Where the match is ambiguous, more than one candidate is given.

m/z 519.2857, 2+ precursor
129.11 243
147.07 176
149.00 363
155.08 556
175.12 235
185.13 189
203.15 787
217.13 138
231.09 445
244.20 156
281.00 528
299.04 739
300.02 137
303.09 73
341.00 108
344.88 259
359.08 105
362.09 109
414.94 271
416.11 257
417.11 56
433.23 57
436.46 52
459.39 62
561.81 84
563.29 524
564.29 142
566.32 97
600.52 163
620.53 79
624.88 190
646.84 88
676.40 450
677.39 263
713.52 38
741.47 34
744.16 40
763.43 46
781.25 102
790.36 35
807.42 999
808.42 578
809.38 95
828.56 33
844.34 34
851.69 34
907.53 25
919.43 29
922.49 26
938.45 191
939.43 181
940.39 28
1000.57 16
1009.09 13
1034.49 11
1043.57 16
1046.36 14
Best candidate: VMMLFLQR [confident]
PTMs: none
Formula: C47H80N12O10S2
Monoisotopic mass: 1036.5562 Da
Precursor mass error: +0.6 ppm
Stretches of unproven order: F5-L6
Fragment assignments:
807.42 y6
203.15 a2
808.42 y6 iso1
563.29 y4
676.40 y5
231.09 b2
677.39 y5 iso1
175.12 y1
938.45 y7
564.29 y4 iso1
362.09 b3
303.09 y2
790.36 y6-NH3

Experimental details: Source species: Xenopus laevis. Conditions of this sample: material: egg extract; extract: biotinylated H3.3 N-terminal tail peptide pull-down, streptavidin beads. Cleaved with trypsin. The instrument was Orbitrap Fusion, and the fragmentation method was HCD. The fragment scans are low resolution (about ±0.5 m/z).